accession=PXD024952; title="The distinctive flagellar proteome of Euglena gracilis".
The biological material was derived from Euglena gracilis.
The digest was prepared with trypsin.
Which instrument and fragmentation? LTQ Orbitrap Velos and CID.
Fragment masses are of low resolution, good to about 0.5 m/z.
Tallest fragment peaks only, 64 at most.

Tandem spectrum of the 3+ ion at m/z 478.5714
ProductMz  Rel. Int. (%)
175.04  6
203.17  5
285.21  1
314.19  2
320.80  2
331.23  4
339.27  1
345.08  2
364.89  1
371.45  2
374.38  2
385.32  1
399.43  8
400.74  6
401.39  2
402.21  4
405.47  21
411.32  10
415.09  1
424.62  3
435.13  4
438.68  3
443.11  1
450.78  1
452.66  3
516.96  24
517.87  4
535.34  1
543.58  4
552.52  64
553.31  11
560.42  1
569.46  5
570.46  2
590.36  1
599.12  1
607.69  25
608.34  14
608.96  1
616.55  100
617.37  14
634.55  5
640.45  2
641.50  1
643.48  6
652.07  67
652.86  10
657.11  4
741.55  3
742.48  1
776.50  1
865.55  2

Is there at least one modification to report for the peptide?
Nope.

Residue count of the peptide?
It contains 14 residues.

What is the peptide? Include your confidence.
1) MAQAAGYTAVASHR: very strong

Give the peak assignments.
616.55 [y12(2+)], 652.07 [y13(2+)], 552.52 [y11(2+)], 607.69 [y12-18(2+) or y12-17(2+)], 516.96 [y10(2+)], 405.47 [y12-18(3+)], 411.32 [y12(3+)], 399.43 [y3], 569.46 [y5], 203.17 [b2], 402.21 [b4], 435.13 [y13(3+)], 331.23 [b3], 452.66 [y8(2+)], 741.55 [y7], 320.80 [y6(2+)], 640.45 [y6], 570.46 [y5+i], 641.50 [y6+i], 742.48 [y7+i]

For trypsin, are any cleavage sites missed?
There are none.

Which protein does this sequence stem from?
phosphopyruvate hydratase (eno02, Q9LEK7), residues 360 to 373.

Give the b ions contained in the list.
b2, b3 and b4.

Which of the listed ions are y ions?
y3, y5, y6, y7, y8, y10, y11, y12 and y13.